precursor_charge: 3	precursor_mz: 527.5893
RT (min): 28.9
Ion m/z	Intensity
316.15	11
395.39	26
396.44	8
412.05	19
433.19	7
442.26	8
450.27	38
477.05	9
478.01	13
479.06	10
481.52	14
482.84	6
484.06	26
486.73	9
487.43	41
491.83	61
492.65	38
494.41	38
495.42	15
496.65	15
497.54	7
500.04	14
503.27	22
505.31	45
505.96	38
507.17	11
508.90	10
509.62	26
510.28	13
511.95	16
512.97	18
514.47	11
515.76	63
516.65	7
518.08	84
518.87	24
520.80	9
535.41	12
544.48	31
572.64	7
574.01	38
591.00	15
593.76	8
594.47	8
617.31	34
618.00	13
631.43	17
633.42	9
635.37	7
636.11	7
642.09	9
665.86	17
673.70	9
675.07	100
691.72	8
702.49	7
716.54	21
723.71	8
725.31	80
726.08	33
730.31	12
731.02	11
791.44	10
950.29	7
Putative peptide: MTDSHGSYAHVTIR(+6.02) [0.99]
Modified residues: a heavy SILAC label on R14 | Chemical formula: C60[13C]6H103N21O22S | Calculated mass: 1579.7509 Da | Precursor mass error: -3.0 ppm | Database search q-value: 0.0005 | Species: Mus musculus | Order taken from the database: T12-R14
Ion assignments: 395.39 (y3), 396.44 (y3 iso1), 433.19 (y7 2+), 477.05 (y8 2+), 494.41 (y4), 495.42 (y4 iso1), 505.31 (y9 2+), 535.41 (b10-H2O 2+), 544.48 (b10 2+), 574.01 (y10 2+), 593.76 (b11 2+), 617.31 (y11 2+), 631.43 (y5), 635.37 (b12-H2O 2+), 675.07 (y12 2+), 702.49 (y6), 716.54 (b7 or y13-H2O 2+), 725.31 (y13 2+), 950.29 (b9)

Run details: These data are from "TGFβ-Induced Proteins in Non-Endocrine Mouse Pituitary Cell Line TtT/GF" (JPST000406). The material is from Mus musculus. The study asks which proteins are induced by TGFβ in the mouse pituitary cell line TtT/GF, which has folliculostellate and pericyte-like properties. SILAC was used: vehicle-treated cells in light medium were mixed with heavy-labelled cells treated with TGFβ or with the TGFβ receptor I inhibitor SB431542, in three experiments, with fractionated samples measured twice. The sample: strain: TtT/GF; material: cultured cells; silac mix: vehicle (light) and TGFβ (heavy); fraction: fraction 15. The digest was prepared with trypsin. Analysis was carried out on LTQ Orbitrap. Fragment m/z values are accurate only to about 0.5.